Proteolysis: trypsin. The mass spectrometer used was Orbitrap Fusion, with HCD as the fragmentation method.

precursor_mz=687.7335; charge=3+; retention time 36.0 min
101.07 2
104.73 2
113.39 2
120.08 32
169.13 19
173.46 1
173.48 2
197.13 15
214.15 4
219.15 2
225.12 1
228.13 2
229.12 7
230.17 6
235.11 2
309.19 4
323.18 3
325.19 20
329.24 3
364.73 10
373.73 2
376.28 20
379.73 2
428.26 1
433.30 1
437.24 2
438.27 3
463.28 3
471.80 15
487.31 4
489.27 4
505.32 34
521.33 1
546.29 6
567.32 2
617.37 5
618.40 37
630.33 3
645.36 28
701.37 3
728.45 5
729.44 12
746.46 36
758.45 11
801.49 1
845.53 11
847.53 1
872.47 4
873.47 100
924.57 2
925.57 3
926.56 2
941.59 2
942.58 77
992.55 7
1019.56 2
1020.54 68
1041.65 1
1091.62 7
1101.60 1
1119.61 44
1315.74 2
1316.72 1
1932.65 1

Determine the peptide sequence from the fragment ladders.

The precursor m/z of 687.7335 at charge 3+ translates to a neutral mass of 2060.179 Da.

Starting from water plus a proton (19.018), the y series reads from the C-terminus:
y1 376.28: +357.26 = K(+229.16)
y2 505.32: +129.04 = E
y3 618.40: +113.08 = L/I
y4 746.46: +128.06 = Q
y5 845.53: +99.07 = V
y6 942.58: +97.05 = P
y7 1041.65: +99.07 = V
Last y ion to whole peptide (MH+): 1019.54 = a gap, not read here

b ladder as read from the N-terminus, with a proton (1.007) as the base:
b1 329.24: +328.23 = V with the terminal +229.16
b2 489.27: +160.03 = C(+57.02)
b3 546.29: +57.02 = G
b4 645.36: +99.07 = V
b5 758.45: +113.09 = L/I
b6 873.47: +115.02 = D
b7 1020.54: +147.07 = F
b8 1119.61: +99.07 = V
b10 1315.74: +196.13 = a gap, perhaps P + V

The matching peptide is [+229.1629]-VC[+57.0215]GVLDFVPVQLEK[+229.1629]; 2060.175 Da is its calculated mass. The mass differences alone cannot distinguish L from I.

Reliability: almost certain
Fragment annotation: 101.07 = imm(Q) | 120.08 = imm(F) | 169.13 = int(VP-CO) | 197.13 = int(VP) | 228.13 = int(VQ) | 229.12 = int(LD) | 230.17 = cleaved tag | 325.19 = int(PVQ) | 329.24 = b1 | 364.73 = y4-H2O++ | 373.73 = y4++ | 376.28 = y1 | 438.27 = int(PVQL) | 463.28 = y6-NH3++ | 471.80 = y6++ | 487.31 = y2-H2O | 489.27 = b2 | 505.32 = y2 | 521.33 = y7++ | 546.29 = b3 | 567.32 = int(PVQLE) | 617.37 = a4 | 618.40 = y3 | 645.36 = b4 | 728.45 = y4-H2O | 729.44 = y4-NH3 | 746.46 = y4 | 758.45 = b5 | 845.53 = y5 | 873.47 = b6 | 924.57 = y6-H2O | 942.58 = y6 | 992.55 = a7 | 1020.54 = b7 | 1041.65 = y7 | 1091.62 = a8 | 1101.60 = b8-H2O | 1119.61 = b8 | 1315.74 = b10